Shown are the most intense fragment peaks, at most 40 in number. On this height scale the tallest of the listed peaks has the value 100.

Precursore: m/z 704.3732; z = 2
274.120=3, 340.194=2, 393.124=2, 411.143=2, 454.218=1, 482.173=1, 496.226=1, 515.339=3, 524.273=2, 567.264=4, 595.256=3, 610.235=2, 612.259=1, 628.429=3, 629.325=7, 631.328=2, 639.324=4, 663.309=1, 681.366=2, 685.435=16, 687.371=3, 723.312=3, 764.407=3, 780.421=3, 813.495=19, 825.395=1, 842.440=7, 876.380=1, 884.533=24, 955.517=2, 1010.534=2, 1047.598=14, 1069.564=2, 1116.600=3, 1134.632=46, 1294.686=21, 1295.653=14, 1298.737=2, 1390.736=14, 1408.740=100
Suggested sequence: IC[+57.0215]SYAQGLNLIR
Match confidence: 0.99
PTMs: carbamidomethylation on C2; Share of listed intensity explained: 41%; Bonds covered: 6 of 11; Observed mass: 1406.732 Da
Assigned peaks:
b2 274.12
internal-C[+57.0215]SYA 482.17
y4 515.34
a5 567.26
b5 595.26
y11-NH3²⁺ 639.32
y6 685.44
b6 723.31
y7 813.50
b8-NH3 876.38
y8 884.53
y9 1047.60
y10-H2O 1116.60
y10 1134.63

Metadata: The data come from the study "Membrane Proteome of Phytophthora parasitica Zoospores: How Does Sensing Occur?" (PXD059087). organism=Phytophthora nicotianae. Experimental condition: material: zoospore cell body membrane fraction; time: zoospore stage; medium: V8 liquid medium, then 2% water agar for 7 days, zoospores released in water; extract: membrane-enriched (Mem-PER), SDS-PAGE gel band in-gel tryptic digest. Cleavage enzyme: trypsin. Spectrometer: timsTOF Pro.